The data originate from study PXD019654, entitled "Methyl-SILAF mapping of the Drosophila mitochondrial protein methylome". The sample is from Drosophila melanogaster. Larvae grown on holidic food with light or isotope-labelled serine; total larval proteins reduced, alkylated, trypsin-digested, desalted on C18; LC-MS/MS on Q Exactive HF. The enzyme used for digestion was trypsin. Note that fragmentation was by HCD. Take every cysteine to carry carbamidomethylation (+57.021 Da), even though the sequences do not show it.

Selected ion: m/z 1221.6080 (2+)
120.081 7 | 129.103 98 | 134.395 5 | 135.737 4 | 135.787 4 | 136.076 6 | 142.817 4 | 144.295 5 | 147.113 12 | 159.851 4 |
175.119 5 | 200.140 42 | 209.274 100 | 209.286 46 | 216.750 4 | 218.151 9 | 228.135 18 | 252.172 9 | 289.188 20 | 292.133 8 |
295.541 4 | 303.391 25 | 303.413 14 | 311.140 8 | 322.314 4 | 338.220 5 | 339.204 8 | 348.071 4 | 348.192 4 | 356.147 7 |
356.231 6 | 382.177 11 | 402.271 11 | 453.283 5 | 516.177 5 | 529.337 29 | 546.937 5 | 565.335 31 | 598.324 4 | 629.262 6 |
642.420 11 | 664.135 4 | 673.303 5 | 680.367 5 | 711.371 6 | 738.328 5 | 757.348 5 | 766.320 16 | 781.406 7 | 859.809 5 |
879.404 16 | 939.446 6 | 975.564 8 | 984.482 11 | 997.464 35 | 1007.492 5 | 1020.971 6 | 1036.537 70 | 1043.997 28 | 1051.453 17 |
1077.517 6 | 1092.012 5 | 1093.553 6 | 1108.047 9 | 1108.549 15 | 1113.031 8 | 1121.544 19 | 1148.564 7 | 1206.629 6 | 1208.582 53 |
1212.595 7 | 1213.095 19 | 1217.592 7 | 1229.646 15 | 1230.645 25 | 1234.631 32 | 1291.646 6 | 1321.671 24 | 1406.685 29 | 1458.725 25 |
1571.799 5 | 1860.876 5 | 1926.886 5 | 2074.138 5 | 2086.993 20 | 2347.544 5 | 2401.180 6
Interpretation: NLKPEECLHIGDGPTTDYLAAK
Assignment confidence: secure, 99%
PTMs: only the fixed ones
Formula: C106H168N28O36S
Calculated monoisotopic mass: 2441.1897 Da
Matched intensity: 60%
Protein: Rhythmically expressed gene 2 protein (Reg-2, Q94915)
Residues: 191-212
Species: Drosophila melanogaster
Residues the ladder does not order: N1-L2, G13-T15
Identified fragments: 147.113: y1; 218.151: y2; 289.188: y3; 402.271: y4; 565.335: y5; 680.367: y6; 781.406: y7; 1036.537: y10; 1208.582: y12; 1321.671: y13; 1458.725: y14; 1571.799: y15; 1860.876: y17; 2086.993: y19; 1043.997: y19(2+); 1108.047: y20(2+); 228.135: b2; 356.231: b3; 453.283: b4; 711.371: b6; 984.482: b8; 1121.544: b9; 1234.631: b10; 1291.646: b11; 1406.685: b12; 939.446: b17(2+); 1020.971: b18(2+); 1077.517: b19(2+); 1113.031: b20(2+); 1148.564: b21(2+); 129.103: y1-H2O; 338.220: b3-H2O; 339.204: b3-NH3; 1217.592: b10-NH3; 200.140: a2; 1093.553: a9; 1206.629: a10; 1212.595: precursor-H2O(2+); 1213.095: precursor-NH3(2+); 348.192: internal YLA; 356.147: internal PEE; 516.177: internal PEEC; 629.262: internal PEECL; 766.320: internal PEECLH; 136.076: Imm-Y; 1108.549: y20(2+) isotope